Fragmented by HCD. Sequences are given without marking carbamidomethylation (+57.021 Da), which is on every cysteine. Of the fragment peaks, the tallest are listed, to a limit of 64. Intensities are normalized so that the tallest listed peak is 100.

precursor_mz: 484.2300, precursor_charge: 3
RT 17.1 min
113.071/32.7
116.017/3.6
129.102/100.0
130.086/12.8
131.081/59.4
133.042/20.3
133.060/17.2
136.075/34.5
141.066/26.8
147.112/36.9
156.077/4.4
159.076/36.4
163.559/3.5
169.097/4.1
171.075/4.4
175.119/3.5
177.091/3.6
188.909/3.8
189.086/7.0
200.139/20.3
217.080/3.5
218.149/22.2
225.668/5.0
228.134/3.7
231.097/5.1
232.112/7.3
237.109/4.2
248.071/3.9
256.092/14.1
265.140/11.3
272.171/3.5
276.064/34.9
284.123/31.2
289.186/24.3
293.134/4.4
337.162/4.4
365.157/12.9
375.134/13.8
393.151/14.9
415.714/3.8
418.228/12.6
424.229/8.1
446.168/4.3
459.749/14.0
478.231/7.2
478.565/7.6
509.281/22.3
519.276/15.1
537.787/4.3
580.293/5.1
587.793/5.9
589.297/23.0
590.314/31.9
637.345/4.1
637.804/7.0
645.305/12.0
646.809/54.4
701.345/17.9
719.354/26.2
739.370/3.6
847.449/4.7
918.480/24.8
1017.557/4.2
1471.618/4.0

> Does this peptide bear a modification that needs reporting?
No reportable modification.

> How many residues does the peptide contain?
A total of 14 residues.

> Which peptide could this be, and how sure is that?
GTDCVAKEATEAAK - 90%

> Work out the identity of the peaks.
129.10: y1-H2O
130.09: y1-NH3
131.08: a2
133.04: imm(C(cam))
141.07: b2-H2O
147.11: y1
159.08: b2
189.09: int. TD-CO
200.14: y2-H2O
217.08: int. TD
218.15: y2
231.10: int. TE
248.07: int. DC-CO
256.09: b3-H2O
276.06: int. DC
289.19: y3
375.13: int. DCV
415.71: y8-NH3(2+)
418.23: y4
424.23: y8(2+)
446.17: int. DCVA
459.75: y9(2+)
478.23: precursor-H2O(3+)
478.57: precursor-H2O(3+) M+1
509.28: y10(2+)
519.28: y5
580.29: y11-H2O(2+)
589.30: y11(2+)
590.31: y6
637.80: y12-H2O(2+)
646.81: y12(2+)
701.35: y7-H2O
719.35: y7
847.45: y8
918.48: y9
1017.56: y10

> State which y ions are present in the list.
y1, y2, y3, y4, y5, y6, y7, y8, y9, y10, y11 and y12.

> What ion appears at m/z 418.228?
Ion: y4. m/z: 418.228. Corresponds to the last 4 residues (EAAK), charge 1+.